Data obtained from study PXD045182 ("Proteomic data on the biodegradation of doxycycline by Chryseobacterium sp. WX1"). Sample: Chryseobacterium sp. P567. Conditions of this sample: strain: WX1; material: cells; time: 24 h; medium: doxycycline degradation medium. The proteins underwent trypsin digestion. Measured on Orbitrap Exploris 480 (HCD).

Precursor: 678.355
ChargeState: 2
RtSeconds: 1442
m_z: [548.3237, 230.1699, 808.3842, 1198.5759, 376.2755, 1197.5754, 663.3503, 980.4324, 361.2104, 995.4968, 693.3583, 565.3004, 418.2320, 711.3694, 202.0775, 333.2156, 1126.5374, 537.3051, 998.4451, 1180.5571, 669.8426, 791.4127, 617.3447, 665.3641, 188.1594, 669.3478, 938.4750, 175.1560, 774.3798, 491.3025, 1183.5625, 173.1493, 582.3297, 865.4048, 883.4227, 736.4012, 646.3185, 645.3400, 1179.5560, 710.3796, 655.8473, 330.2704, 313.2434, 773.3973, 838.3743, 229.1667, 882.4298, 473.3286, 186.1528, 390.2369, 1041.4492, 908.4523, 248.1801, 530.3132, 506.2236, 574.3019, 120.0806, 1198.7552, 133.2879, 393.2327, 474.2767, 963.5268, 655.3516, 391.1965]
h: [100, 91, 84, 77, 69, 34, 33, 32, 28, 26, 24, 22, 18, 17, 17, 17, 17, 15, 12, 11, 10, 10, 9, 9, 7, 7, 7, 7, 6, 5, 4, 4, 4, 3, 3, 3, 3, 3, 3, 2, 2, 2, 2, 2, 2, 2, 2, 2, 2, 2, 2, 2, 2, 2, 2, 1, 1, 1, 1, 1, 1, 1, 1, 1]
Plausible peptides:
1) [TMT6plex]-MGFQN[Deamidated]GDK[TMT6plex] | high
Modifications: a TMT 6/10/11-plex tag on the N-terminus, deamidation on N5 and a TMT 6/10/11-plex tag on K8; Formula: C53[13C]8H96N12[15N]2O18S; Calculated monoisotopic mass: 1354.6957 Da; Explained intensity: 71%; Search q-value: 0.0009; Neutral mass: 1354.695 Da; Residues the ladder does not order: none
Peak identities:
y3: 548.32
intact tag: 230.17
b5: 808.38
y1: 376.28
y4: 663.35
b7: 980.43
b1: 361.21
y7: 995.50
b4: 693.36
b3: 565.30
b2: 418.23
a1: 333.22
a3: 537.31
precursor-NH3++: 669.84
y5: 791.41
a4: 665.36
precursor-H2O++: 669.35
y6: 938.48
y5-NH3: 774.38
y2: 491.30
b6: 865.40
y4-NH3: 646.32
y4-H2O: 645.34
y5-H2O: 773.40
a2: 390.24
y3-H2O: 530.31
immonium F: 120.08
y2-NH3: 474.28